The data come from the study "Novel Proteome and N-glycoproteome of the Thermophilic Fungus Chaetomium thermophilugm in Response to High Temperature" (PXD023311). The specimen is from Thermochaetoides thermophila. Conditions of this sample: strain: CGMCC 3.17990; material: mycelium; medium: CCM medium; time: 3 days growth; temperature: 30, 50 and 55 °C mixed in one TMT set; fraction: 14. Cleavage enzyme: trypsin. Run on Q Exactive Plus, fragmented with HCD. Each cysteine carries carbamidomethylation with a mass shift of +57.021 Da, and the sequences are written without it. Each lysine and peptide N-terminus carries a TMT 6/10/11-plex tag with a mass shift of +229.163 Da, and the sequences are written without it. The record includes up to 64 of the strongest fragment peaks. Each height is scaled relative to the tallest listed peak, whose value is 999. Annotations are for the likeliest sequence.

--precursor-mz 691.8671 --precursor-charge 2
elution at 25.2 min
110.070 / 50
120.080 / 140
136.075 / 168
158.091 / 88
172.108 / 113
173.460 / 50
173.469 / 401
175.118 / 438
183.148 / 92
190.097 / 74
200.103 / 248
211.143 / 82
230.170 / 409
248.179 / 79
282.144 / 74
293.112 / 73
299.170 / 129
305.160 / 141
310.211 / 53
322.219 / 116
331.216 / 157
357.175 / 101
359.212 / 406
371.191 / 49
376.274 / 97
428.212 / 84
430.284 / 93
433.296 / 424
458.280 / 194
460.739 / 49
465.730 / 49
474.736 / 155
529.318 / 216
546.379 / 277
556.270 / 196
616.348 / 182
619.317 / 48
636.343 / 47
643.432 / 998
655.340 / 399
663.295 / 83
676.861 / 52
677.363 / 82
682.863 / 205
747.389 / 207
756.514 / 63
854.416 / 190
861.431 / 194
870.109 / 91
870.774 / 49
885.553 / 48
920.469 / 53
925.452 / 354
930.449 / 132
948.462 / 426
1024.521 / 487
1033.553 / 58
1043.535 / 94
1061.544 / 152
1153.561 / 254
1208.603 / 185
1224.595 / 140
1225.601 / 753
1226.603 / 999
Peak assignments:
175.118 y1+
636.343 y5+
854.416 y7+
925.452 y8+
1024.521 y9+
359.212 b1+
458.280 b2+
529.318 b3+
616.348 b4+
747.389 b5+
861.431 b6+
948.462 b7+
1061.544 b8+
1208.603 b9+
158.091 y1-NH3+
305.160 y2-NH3+
619.317 y5-NH3+
930.449 b7-H2O+
1043.535 b8-H2O+
331.216 a1+
430.284 a2+
920.469 a7+
1033.553 a8+
682.863 precursor-H2O++
120.080 Imm-F
230.170 intact tag
Possible sequences:
1) EVASMNSLFR	almost certain, 99%
PTMs: only the fixed ones | Error: -2.2 ppm | Organism: Chaetomium thermophilum